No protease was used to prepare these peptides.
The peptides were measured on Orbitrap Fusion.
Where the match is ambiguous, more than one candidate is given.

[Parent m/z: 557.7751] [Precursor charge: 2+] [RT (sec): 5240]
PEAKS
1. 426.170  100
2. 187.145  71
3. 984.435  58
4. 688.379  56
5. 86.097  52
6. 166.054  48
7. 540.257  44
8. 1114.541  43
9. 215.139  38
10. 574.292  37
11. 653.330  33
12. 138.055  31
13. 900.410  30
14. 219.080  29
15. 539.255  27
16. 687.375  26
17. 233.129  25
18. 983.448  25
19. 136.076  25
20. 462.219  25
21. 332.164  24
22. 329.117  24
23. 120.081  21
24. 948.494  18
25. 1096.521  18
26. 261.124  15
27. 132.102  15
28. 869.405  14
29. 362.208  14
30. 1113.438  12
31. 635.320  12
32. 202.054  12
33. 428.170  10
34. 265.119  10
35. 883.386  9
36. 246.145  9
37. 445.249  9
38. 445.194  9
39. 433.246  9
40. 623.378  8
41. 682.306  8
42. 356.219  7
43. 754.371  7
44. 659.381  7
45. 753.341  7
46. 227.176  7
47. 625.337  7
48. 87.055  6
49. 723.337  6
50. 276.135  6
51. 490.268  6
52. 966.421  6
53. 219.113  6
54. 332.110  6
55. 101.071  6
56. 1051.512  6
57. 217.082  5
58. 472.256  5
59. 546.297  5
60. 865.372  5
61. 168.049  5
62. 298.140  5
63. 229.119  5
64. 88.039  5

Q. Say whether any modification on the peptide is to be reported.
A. None.

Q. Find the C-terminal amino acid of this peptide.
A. Leucine or isoleucine, written L/I.

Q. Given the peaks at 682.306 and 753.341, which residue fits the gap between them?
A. Observed difference: 71.035. Matching residue: alanine (A). Residue mass: 71.037.

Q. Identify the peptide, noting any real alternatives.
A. TLFAGYTDNL (confidence 99%)

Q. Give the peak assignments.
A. 132.102 is y(1), 246.145 is y(2), 462.219 is y(4), 682.306 is y(6), 753.341 is y(7), 900.410 is y(8), 215.139 is b(2), 362.208 is b(3), 433.246 is b(4), 490.268 is b(5), 653.330 is b(6), 754.371 is b(7), 869.405 is b(8), 983.448 is b(9), 229.119 is y(2)-NH3, 445.194 is y(4)-NH3, 883.386 is y(8)-NH3, 472.256 is b(5)-H2O, 635.320 is b(6)-H2O, 966.421 is b(9)-NH3, 187.145 is a(2), 625.337 is a(6), 1114.541 is prec, 276.135 is internal-FAG, 86.097 is imm(L/I), 87.055 is imm(N), 88.039 is imm(D), 120.081 is imm(F), 136.076 is imm(Y)

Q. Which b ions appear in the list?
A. b2, b3, b4, b5, b6, b7, b8 and b9.